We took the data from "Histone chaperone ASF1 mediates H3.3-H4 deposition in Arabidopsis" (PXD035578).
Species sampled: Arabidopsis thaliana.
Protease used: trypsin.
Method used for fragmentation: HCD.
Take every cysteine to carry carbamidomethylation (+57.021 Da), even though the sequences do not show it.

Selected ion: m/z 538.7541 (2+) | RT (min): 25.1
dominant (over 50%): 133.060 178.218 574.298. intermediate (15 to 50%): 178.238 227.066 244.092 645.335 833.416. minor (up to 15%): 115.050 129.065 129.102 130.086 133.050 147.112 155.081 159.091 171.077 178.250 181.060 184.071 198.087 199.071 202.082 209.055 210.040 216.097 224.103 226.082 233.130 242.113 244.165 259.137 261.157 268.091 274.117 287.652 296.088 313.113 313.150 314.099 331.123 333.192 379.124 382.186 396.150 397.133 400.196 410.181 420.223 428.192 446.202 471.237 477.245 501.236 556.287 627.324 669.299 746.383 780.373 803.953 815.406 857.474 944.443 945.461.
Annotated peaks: 147.112 -> y1 | 333.192 -> y2 | 420.223 -> y3 | 477.245 -> y4 | 574.298 -> y5 | 287.652 -> y5(2+) | 645.335 -> y6 | 746.383 -> y7 | 833.416 -> y8 | 244.092 -> b2 | 331.123 -> b3 | 129.102 -> y1-H2O | 130.086 -> y1-NH3 | 556.287 -> y5-H2O | 627.324 -> y6-H2O | 815.406 -> y8-H2O | 944.443 -> y9-NH3 | 226.082 -> b2-H2O | 227.066 -> b2-NH3 | 313.113 -> b3-H2O | 314.099 -> b3-NH3 | 216.097 -> a2 | 155.081 -> int(PG) | 224.103 -> int(PGS-H2O) | 242.113 -> int(PGS) | 274.117 -> int(SW) | 313.150 -> int(APGS) | 428.192 -> int(PGSW) | 159.091 -> Imm-W
Call: DQSTAPGSWK
Est. probability: 99%
Modified residues: none; Formula: C46H69N13O17; Error: +0.2 ppm; Intensity explained: 58%; Bonds covered: 8 of 9; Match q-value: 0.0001; Measured neutral mass: 1075.494 Da; Order taken from the database: D1-Q2